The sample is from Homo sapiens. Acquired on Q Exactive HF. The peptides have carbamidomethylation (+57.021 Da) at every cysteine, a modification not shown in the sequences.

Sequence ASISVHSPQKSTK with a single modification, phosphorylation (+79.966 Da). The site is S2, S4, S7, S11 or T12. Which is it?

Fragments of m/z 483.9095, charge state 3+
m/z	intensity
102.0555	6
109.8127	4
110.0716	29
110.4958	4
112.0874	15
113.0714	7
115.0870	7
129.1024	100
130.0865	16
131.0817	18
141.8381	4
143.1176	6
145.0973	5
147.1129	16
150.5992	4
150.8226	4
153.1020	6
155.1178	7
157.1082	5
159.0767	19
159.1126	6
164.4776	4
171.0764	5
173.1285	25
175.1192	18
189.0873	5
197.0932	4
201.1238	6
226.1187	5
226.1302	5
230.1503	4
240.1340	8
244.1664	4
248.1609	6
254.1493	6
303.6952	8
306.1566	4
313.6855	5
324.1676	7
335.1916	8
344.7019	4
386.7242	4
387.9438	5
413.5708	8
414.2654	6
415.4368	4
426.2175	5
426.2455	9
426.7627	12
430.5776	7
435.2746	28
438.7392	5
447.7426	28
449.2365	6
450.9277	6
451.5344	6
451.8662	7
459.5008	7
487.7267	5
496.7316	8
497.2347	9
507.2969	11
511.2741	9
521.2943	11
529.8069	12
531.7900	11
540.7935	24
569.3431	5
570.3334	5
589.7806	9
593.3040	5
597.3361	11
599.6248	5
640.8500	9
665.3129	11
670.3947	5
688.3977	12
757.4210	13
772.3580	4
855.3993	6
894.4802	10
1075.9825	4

Modification site S7, peptide ASISVHS(+79.97)PQKSTK. y8²⁺ at 496.7316 and y7 at 855.3993: consistent with S7, not with S4. A fit to y3 at 335.1916, y6²⁺ at 344.7019 and y6 at 688.3977 is obtained with S7 and not with S11. There is a fit between b2 at 159.0767, y8²⁺ at 496.7316 and y10²⁺ at 589.7806 and S7, and none between b2 at 159.0767, y8²⁺ at 496.7316 and y10²⁺ at 589.7806 and S2.

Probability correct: 0.99
Peak labels: imm. H = 110.07; y1-H2O = 129.10; y1-NH3 = 130.09; a2 = 131.08; y1 = 147.11; b2 = 159.08; y2-H2O = 230.15; a3 = 244.17; y2 = 248.16; b3-H2O = 254.15; int(SVH-H2O) = 306.16; int(SVH) = 324.17; y3 = 335.19; y6²⁺ = 344.70; y8-H3PO4²⁺ = 447.74; y8-H2O²⁺ = 487.73; y8²⁺ = 496.73; y8²⁺ iso1 = 497.23; y10-H3PO4²⁺ = 540.79; y10²⁺ = 589.78; y11-H3PO4²⁺ = 597.34; y12-H3PO4²⁺ = 640.85; y6-H2O = 670.39; y6 = 688.40; y7-H3PO4 = 757.42; y7 = 855.40; y8-H3PO4 = 894.48